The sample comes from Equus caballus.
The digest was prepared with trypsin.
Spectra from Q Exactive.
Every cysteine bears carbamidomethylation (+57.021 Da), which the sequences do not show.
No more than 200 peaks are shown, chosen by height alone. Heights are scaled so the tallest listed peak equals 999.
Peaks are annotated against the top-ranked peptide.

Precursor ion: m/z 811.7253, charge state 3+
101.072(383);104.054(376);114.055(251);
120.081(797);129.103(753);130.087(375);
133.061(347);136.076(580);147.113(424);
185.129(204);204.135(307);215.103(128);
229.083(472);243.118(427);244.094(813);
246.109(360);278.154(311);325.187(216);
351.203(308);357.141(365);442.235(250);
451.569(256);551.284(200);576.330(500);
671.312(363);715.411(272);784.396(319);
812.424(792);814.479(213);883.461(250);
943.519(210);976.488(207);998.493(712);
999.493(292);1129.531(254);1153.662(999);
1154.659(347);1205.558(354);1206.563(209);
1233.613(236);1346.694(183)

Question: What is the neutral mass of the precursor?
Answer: Subtract 1.00728 from the m/z and multiply the result by 3: 2432.154 Da.

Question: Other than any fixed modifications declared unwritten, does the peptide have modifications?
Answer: No reportable modification.

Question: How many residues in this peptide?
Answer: 21 residues in total.

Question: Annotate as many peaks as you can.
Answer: y1 +K 147.11 | y4 +LRC 576.33 | y8 976.49 | y10 +ND 1205.56 | b2 +DQ 244.09 | b6 671.31 | b7 +L 784.40 | b8 +V 883.46 | b8^2+ 442.24 | b9 +D 998.49 | b10 +M 1129.53 | y1-H2O 129.10 | y1-NH3 130.09 | immonium Q 101.07 | immonium M 104.05 | b9 13C 999.49 | y10 13C 1206.56

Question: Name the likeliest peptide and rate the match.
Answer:
  DQREAALVDMVNDGVEDLRCK (99%)
Likely also present: LAGTQPLEVLEAVQR [z=2] - b2 185.13 | y6 715.41 | y7 814.48 | y8 943.52 | y10 1153.66